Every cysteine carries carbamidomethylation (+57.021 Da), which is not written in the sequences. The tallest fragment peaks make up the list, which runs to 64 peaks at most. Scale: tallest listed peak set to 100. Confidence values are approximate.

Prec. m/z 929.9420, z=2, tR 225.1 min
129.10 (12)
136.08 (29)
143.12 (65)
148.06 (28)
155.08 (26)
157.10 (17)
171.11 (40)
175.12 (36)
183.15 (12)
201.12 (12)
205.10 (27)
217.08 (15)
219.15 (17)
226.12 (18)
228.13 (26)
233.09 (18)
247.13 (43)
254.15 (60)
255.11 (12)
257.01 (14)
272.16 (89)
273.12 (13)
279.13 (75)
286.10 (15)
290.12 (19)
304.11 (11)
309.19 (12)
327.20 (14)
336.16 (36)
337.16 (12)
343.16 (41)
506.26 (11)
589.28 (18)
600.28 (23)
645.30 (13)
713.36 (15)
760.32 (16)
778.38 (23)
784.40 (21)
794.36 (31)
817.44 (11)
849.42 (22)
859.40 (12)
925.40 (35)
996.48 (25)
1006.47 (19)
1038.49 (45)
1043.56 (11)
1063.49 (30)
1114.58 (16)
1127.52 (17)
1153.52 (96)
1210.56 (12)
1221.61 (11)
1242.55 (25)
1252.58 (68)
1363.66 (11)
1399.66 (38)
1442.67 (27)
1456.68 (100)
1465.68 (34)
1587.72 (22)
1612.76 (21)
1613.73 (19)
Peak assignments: y1 +E = 148.06 | y2 +V = 247.13 | y6 = 794.36 | y7 +M = 925.40 | y8 +L = 1038.49 | y9 +D = 1153.52 | y10 +V = 1252.58 | y11 +F = 1399.66 | y12 +G = 1456.68 | y13 +M = 1587.72 | b2 +GI = 171.11 | b3 +T = 272.16 | b11 = 1221.61 | b13 +ED = 1465.68 | b14 +F = 1612.76 | b3-H2O = 254.15 | b6-H2O = 589.28 | a2 = 143.12 | TM-CO internal = 205.10 | TM internal = 233.09 | TMG internal = 290.12
Call: GITMGFVDLMREDFVE
Est. probability: 99%
Calculated monoisotopic mass: 1857.8641 Da
Precursor mass error: +2.9 ppm
Bonds covered: 13 of 15
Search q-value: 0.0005
Stretches of unproven order: G1-I2, E12-D13

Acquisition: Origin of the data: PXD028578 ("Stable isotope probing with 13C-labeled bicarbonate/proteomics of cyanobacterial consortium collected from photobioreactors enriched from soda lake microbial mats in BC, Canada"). The sample material stems from Phormidium sp. OSCR. The sample: material: cell pellet; treatment: 13C-bicarbonate (2% 13C); setting: stirred photobioreactor, 16:8 h light:dark. Digestion enzyme: trypsin. MS/MS on Q Exactive, fragmentation by HCD.